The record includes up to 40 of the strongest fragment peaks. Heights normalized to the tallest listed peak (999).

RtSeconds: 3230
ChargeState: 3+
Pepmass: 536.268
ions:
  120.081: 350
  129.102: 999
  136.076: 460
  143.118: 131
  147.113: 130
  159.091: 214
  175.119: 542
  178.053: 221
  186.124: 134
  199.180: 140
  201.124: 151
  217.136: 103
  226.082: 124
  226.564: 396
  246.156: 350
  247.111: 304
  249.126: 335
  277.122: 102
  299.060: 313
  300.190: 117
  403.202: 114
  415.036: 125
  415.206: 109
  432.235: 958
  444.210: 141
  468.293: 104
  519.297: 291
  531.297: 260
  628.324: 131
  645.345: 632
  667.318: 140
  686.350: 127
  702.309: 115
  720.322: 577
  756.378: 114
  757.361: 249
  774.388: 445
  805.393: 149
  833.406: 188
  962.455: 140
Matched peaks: 175.119 y1; 246.156 y2; 432.235 y3; 645.345 y5; 774.388 y6; 277.122 b2; 720.322 b6; 833.406 b7; 962.455 b8; 415.206 y3-NH3; 628.324 y5-NH3; 756.378 y6-H2O; 757.361 y6-NH3; 702.309 b6-H2O; 249.126 a2; 444.210 internal KEEG; 159.091 imm W
Peptide candidates: {"M(diox)LKEEGIENVWAR": "probable, 90%"}
Calculated mass: 1605.7821 Da
Intensity explained: 50%
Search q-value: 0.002
Source protein: Serine-pyruvate aminotransferase/archaeal aspartate aminotransferase (Ferpe_0342, H9UAE0)
Protein positions: 252-264
Organism: Fervidobacterium pennivorans
Order not shown by the fragments: M1-L2, K3-G6, N9-V10

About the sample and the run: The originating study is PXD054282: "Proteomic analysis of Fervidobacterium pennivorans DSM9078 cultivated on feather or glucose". organism=Fervidobacterium pennivorans DSM 9078. Digested with trypsin. Spectrometer: Orbitrap Exploris 480.